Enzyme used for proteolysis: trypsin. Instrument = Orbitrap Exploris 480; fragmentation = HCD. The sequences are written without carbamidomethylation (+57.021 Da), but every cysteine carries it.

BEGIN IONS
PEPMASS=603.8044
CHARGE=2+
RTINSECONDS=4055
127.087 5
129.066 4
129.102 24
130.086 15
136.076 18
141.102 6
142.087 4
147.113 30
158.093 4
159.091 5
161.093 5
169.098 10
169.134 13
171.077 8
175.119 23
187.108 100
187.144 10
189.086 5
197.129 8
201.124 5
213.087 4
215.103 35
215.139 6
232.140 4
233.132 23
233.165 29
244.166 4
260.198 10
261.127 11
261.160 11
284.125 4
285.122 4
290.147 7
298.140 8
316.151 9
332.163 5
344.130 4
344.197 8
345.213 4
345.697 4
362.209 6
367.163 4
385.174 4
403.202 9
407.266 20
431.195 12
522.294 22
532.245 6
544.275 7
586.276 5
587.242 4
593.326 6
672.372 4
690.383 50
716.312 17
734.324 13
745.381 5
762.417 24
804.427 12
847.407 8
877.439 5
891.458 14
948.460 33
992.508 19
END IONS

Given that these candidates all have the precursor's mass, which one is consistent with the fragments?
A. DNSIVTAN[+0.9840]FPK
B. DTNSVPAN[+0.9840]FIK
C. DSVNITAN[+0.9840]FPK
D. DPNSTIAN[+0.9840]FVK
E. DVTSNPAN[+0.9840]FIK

Choose E, DVTSNPAN[+0.9840]FIK. Per candidate, the matched b and y ions number 2 for A, 7 for B, 2 for C, 2 for D and 12 for E.

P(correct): 99%
Interpreted peaks: 147.11 y1, 260.20 y2, 407.27 y3, 522.29 y4, 593.33 y5, 690.38 y6, 345.70 y6 2+, 804.43 y7, 891.46 y8, 992.51 y9, 215.10 b2, 316.15 b3, 129.10 y1-H2O, 130.09 y1-NH3, 298.14 b3-H2O, 385.17 b4-H2O, 187.11 a2, 141.10 internal PA-CO, 161.09 internal TS-CO, 169.10 internal PA, 171.08 internal TS-H2O, 189.09 internal TS, 201.12 internal VT, 233.17 internal FI-CO, 261.16 internal FI, 284.13 internal PAN[+0.9840], 431.20 internal PAN[+0.9840]F, 544.28 internal PAN[+0.9840]FI